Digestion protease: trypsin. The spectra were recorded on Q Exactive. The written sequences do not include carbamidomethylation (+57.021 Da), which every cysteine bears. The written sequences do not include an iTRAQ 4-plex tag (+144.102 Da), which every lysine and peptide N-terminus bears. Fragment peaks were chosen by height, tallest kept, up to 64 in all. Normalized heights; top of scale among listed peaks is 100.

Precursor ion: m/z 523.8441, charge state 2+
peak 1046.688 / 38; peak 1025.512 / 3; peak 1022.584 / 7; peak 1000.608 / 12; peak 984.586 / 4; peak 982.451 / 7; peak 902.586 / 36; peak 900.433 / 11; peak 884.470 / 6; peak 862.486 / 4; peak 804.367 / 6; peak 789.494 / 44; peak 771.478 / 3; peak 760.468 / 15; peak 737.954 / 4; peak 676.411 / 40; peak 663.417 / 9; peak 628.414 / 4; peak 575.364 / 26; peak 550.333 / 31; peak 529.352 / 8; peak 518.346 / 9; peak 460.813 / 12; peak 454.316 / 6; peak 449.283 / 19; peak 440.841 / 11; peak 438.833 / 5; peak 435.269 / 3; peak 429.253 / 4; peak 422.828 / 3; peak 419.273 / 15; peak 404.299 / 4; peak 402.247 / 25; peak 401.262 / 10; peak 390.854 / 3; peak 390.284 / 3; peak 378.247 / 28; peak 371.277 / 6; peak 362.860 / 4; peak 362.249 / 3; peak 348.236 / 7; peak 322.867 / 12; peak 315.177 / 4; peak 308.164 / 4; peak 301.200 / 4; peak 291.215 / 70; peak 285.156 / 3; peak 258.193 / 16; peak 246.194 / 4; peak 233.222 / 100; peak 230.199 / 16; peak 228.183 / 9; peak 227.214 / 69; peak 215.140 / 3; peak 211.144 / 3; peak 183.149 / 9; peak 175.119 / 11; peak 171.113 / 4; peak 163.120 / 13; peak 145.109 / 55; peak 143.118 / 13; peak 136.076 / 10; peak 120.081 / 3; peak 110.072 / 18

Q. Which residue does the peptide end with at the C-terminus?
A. Lysine (K)

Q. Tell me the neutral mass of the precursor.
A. With 1.00728 as the proton mass, (m/z − 1.00728) × 2 = 1045.674 Da.

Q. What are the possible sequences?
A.
* ILTGVQK, probability 0.99

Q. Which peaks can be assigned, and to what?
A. y1 291.215, y2 419.273, y3 518.346, y4 575.364, y5 676.411, y6 789.494, b1 258.193, b2 371.277, b4 529.352, b5 628.414, y2-H2O 401.262, y2-NH3 402.247, y6-H2O 771.478, b3-H2O 454.316, a1 230.199, parent 1046.688, GVQ internal 285.156, intact tag 145.109

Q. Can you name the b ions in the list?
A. b1, b2, b4 and b5.

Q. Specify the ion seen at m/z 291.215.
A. m/z 291.215, ion y1, the last residue (K), charge 1+.

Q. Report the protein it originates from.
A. ATP-binding protein Uup (uup, A0AB74E7Y1), residues 48 to 54; the same sequence is also encoded elsewhere (other genes: 1).

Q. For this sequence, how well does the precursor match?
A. The calculated m/z equals 523.8442; accordingly, the error equals -0.3 ppm.